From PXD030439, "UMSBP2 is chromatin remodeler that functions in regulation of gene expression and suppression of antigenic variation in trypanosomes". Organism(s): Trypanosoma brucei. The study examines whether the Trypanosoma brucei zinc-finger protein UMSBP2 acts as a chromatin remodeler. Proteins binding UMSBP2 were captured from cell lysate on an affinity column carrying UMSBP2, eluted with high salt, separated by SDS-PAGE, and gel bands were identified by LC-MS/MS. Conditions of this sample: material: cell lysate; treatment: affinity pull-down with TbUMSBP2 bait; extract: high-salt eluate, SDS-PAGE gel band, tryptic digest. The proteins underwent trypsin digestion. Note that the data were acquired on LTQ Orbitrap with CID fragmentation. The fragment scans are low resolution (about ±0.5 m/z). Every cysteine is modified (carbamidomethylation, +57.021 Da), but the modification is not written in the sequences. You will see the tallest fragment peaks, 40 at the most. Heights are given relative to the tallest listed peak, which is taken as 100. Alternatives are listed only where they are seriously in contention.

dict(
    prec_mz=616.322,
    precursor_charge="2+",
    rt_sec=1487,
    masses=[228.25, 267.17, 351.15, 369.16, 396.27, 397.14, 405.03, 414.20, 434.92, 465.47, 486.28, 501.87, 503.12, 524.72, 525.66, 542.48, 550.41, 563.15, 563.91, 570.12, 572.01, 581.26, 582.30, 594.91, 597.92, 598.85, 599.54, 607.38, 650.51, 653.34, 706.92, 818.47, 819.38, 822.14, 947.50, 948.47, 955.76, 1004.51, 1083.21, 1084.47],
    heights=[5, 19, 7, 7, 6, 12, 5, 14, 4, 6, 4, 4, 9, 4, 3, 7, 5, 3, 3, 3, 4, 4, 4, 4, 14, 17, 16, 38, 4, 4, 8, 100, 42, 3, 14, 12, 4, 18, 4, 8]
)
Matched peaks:
mz,ion
818.47,y7
947.50,y8
1004.51,y9
414.20,b4
582.30,b6
486.28,y4-NH3
267.17,b3-H2O
396.27,b4-H2O
397.14,b4-NH3
503.12,y4 or y9 2+
607.38,precursor-H2O 2+
819.38,y7 M+1
Shortlist: {"LNGEPAFQEVK": 0.99}
Mods: none
Chemical formula: C55H86N14O18
Calculated mass: 1230.6245 Da
Explained intensity: 62%
Cleavages seen: 4 of 10
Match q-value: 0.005
Source protein: Aminopeptidase (Tb11.02.1070, Q386F5)
Location: 711-721
Measured neutral mass: 1230.629 Da
Stretches of unproven order: L1-N2, P5-A6, F7-K11